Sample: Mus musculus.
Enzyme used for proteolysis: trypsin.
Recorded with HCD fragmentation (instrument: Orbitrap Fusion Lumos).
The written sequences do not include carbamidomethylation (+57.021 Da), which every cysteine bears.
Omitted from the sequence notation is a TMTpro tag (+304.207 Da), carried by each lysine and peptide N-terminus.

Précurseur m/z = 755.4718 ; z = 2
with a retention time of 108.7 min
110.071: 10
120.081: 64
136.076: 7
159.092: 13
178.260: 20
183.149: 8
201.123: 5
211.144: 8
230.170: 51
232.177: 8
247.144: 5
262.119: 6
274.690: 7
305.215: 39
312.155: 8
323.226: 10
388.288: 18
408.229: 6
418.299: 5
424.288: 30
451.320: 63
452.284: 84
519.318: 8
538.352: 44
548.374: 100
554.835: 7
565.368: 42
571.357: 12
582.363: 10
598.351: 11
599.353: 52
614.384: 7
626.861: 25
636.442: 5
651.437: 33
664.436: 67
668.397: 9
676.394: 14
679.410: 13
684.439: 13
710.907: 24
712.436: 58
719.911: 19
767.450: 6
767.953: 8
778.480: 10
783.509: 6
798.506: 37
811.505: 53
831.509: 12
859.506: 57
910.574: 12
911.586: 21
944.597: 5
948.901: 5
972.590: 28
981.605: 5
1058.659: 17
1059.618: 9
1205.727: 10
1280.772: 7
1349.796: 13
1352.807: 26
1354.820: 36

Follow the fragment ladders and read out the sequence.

From precursor m/z 755.4718 and charge 2+, the neutral mass comes to 1508.929 Da.

The y ions, taken from the C-terminus, build up from water plus a proton (19.018):
y1 451.320: +432.302 = K(+304.21)
y2 538.352: +87.032 = S
y3 651.437: +113.085 = L/I
y4 798.506: +147.069 = F
y5 911.586: +113.080 = L/I
y6 1058.659: +147.073 = F
MH+ minus the last y ion: 451.28 = F with the terminal +304.21

b series | from N-terminus | start H+ (1.007):
b1 452.284: +451.277 = F with the terminal +304.21
b2 599.353: +147.069 = F
b3 712.436: +113.083 = L/I
b4 859.506: +147.070 = F
b5 972.590: +113.084 = L/I
b6 1059.618: +87.028 = S
From the last b ion up to MH+ less water: 432.31 = K(+304.21)

The matched peptide reads FFLFLSK and has a calculated mass of 1508.925 Da. Caveat: nothing in these steps tells L from I.

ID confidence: very strong, 99%
Assigned peaks: 120.08 -> F immonium; 201.12 -> int(LS); 305.22 -> cleaved tag; 408.23 -> int(FLF); 424.29 -> a1; 451.32 -> y1; 452.28 -> b1; 538.35 -> y2; 571.36 -> a2; 599.35 -> b2; 651.44 -> y3; 684.44 -> a3; 712.44 -> b3; 798.51 -> y4; 831.51 -> a4; 859.51 -> b4; 911.59 -> y5; 944.60 -> a5; 972.59 -> b5; 1058.66 -> y6; 1059.62 -> b6